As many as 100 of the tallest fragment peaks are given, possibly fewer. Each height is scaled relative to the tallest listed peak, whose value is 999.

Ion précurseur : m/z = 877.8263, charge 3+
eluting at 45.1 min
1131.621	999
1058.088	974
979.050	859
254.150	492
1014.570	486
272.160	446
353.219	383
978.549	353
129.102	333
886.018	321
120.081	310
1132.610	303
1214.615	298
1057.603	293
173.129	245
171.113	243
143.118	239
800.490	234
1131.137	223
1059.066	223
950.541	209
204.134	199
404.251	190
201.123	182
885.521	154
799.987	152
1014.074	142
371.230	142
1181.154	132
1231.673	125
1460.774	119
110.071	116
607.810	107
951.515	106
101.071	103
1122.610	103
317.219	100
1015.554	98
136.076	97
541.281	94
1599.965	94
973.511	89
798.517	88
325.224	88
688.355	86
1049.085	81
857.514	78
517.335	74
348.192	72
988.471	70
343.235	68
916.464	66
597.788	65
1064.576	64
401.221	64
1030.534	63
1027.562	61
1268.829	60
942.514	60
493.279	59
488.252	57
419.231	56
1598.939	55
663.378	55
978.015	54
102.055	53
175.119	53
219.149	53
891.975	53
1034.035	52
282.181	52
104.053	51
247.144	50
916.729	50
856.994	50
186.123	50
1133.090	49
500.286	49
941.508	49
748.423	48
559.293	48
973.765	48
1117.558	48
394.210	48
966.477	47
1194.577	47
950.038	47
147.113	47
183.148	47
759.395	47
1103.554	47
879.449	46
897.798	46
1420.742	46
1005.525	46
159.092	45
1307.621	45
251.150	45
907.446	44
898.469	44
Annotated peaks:
* 147.113 = y1
* 204.134 = y2
* 317.219 = y3
* 404.251 = y4
* 517.335 = y5
* 798.517 = y8
* 799.987 = y15^2+
* 885.521 = y17^2+
* 950.038 = y18^2+
* 978.549 = y19^2+
* 1014.074 = y20^2+
* 171.113 = b2
* 272.160 = b3
* 371.230 = b4
* 129.102 = y1-H2O
* 186.123 = y2-H2O
* 1049.085 = y21-NH3^2+
* 1122.610 = y22-NH3^2+
* 254.150 = b3-H2O
* 353.219 = b4-H2O
* 500.286 = b5-H2O
* 143.118 = a2
* 343.235 = a4
* 282.181 = internal IPA
* 348.192 = internal TVF
* 102.055 = immonium E
* 120.081 = immonium F
* 136.076 = immonium Y
* 800.490 = y15^2+ isotope
* 886.018 = y17^2+ isotope
Suggested sequence: AVTVFSAGEGNPYASIRIPALLSIGK [confident, 99%]
Modified residues: none; Monoisotopic mass: 2630.4432 Da; Precursor mass error: +5.3 ppm; Backbone bonds with an ion: 14 of 25; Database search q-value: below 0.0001; Residues the ladder does not order: A1-V2, F5-S6, G10-N11, P12-I18, P19-L21

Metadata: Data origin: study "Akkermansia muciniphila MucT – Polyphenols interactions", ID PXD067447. The sample originates from Akkermansia muciniphila ATCC BAA-835. The protease used was trypsin. The fragmentation method was HCD, and the measurements were made on Orbitrap Exploris 480.